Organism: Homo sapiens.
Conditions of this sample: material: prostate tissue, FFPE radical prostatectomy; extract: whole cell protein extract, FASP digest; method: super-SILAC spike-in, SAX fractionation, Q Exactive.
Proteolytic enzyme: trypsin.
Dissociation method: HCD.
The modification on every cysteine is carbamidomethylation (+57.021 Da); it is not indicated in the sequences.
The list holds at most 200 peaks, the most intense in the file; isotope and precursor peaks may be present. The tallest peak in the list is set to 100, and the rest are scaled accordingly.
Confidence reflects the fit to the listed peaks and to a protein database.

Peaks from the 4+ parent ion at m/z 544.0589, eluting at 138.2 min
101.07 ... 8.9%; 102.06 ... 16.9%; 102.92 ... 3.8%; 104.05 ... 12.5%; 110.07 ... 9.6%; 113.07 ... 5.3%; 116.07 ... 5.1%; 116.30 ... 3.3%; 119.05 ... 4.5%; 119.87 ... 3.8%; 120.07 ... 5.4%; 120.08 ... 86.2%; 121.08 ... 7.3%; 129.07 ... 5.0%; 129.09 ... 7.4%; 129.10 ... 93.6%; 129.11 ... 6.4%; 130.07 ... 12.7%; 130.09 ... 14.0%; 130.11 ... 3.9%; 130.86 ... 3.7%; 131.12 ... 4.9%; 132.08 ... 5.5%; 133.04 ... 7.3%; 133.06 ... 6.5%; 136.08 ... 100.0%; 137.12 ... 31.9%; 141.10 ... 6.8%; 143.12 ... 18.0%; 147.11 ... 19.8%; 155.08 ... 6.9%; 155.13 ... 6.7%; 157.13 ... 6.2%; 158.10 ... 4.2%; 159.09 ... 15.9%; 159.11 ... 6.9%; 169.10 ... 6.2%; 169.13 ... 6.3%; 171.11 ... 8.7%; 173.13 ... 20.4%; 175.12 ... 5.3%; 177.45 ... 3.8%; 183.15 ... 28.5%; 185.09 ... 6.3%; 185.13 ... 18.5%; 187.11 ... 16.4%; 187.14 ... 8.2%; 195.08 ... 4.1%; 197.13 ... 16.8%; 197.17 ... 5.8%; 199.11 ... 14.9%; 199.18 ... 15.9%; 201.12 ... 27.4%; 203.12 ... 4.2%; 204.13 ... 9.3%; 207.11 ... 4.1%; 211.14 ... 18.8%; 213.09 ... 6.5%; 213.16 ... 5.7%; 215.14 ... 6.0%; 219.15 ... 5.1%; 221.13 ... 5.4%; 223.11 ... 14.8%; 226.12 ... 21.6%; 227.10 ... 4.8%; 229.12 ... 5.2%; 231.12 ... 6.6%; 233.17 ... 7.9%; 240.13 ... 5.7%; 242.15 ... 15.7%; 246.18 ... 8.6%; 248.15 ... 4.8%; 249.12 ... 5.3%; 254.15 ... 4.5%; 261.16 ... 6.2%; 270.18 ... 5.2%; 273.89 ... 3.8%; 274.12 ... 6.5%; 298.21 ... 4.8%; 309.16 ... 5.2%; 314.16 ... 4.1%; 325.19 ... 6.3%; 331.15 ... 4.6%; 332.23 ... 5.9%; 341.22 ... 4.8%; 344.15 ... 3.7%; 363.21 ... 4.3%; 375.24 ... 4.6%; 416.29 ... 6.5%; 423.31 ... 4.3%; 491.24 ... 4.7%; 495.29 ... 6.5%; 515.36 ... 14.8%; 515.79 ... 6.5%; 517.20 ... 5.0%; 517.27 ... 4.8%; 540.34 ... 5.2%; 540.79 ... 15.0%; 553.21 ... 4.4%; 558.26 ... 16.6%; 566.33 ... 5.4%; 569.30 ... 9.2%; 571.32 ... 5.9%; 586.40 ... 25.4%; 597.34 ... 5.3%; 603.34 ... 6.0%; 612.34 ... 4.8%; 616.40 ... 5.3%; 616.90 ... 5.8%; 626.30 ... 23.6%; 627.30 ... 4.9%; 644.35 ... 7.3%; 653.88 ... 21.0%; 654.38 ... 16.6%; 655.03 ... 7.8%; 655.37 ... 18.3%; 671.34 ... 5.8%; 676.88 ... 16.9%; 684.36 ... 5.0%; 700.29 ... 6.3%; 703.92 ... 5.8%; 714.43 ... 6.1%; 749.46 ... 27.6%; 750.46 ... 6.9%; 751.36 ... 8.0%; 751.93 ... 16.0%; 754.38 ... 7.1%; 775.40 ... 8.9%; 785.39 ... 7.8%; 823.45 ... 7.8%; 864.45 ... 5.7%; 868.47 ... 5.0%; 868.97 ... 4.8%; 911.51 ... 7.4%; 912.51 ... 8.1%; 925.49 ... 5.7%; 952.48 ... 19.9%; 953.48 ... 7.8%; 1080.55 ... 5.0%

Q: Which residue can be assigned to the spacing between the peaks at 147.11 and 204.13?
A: Spacing 57.02 -> glycine (G), residue mass 57.02.

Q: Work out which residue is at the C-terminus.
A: It is lysine (K).

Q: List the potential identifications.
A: LPPEFSPVIIKEWAAYKGK
Confidence in the match: 99%
Runners-up: none

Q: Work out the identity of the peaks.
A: 136.08 -> imm(Y), 129.10 -> y1-H2O, 120.08 -> imm(F), 183.15 -> a2, 653.88 -> y11++, 952.48 -> y8, 147.11 -> y1, 211.14 -> b2, 102.06 -> imm(E), 558.26 -> internal PPEFS, 654.38 -> y11++ iso1, 187.11 -> y2-NH3, 751.93 -> y13++, 159.09 -> imm(W), 540.79 -> y9++, 130.09 -> y1-NH3, 204.13 -> y2, 912.51 -> b16-H2O++, 953.48 -> y8 iso1, 823.45 -> y7, 655.03 -> y17+++, 121.08 -> imm(F) iso1, 515.79 -> y18++++, 495.29 -> y4, 332.23 -> y3, 671.34 -> b6, 566.33 -> y5, 597.34 -> y10++, 248.15 -> y4++